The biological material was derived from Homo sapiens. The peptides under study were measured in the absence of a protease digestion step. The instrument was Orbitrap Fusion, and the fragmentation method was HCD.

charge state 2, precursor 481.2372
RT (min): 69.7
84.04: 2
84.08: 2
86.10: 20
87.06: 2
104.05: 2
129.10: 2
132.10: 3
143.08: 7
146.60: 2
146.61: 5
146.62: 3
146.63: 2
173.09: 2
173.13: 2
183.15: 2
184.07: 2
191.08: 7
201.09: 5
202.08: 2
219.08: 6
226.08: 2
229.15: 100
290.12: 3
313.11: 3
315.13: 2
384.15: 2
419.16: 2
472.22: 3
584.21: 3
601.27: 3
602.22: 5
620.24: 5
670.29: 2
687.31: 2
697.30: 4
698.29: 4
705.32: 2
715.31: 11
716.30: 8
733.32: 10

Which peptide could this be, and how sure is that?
{"SMAENSIPL": 0.99}

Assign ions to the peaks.
immonium E-H2O: 84.04
immonium L/I: 86.10
immonium N: 87.06
immonium M: 104.05
y1: 132.10
internal AE-CO: 173.09
internal NS-H2O: 184.07
a2: 191.08
internal AE: 201.09
internal NS: 202.08
b2: 219.08
y2: 229.15
b3: 290.12
internal AEN: 315.13
b4: 419.16
b6-H2O: 602.22
b6: 620.24
a7: 705.32
b7-H2O: 715.31
b7-NH3: 716.30
b7: 733.32

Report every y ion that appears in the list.
y1 and y2.

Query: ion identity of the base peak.
m/z 229.15 corresponds to y2, i.e. the last 2 residues (PL), charge 1+.